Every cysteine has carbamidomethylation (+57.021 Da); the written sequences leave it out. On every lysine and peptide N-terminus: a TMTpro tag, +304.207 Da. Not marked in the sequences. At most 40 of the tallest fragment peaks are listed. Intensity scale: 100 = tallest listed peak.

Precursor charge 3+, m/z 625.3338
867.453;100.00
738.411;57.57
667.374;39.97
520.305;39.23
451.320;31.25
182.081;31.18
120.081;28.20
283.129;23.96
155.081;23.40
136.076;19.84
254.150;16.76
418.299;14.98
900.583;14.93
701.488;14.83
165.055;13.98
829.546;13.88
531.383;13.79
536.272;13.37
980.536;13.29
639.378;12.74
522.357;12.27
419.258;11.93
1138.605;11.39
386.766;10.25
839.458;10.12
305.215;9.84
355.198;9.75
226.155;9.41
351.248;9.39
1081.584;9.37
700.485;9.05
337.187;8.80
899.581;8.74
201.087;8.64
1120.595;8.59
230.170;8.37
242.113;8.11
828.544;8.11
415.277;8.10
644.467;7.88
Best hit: NTFAEITGLSPGVTY
Probability: 0.99
Other candidates: none in contention
Modifications: only the fixed ones
Molecular formula: C79[13C]7H133N17[15N]2O27
Calculated monoisotopic mass: 1872.9794 Da
Error: +0.1 ppm
Explained intensity: 70%
From protein: Fibronectin (Fn1, P11276)
Protein's organism: Mus musculus
Neutral mass: 1872.980 Da
Fragment annotation:
120.081  Imm-F
136.076  Imm-Y
155.081  internal PG
182.081  y1
201.087  internal AE
242.113  internal SPG
254.150  internal PGV
283.129  y2
305.215  tag ion
355.198  internal GLSP
419.258  b1
520.305  b2
536.272  y5
639.378  a3
667.374  b3
738.411  b4
839.458  a5
867.453  b5
980.536  b6
1081.584  b7
1120.595  b8-18
1138.605  b8

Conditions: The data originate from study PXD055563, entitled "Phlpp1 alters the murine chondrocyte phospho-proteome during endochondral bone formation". The sample under study is from Mus musculus. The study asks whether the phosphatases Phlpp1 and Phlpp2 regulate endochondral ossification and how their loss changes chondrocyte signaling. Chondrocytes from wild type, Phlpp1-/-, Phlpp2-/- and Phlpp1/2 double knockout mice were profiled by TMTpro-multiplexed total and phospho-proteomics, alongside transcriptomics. The sample: material: chondrocytes; extract: total protein (unenriched); fraction: 08. Digestion was done with trypsin. Instrument used: Orbitrap Fusion Lumos.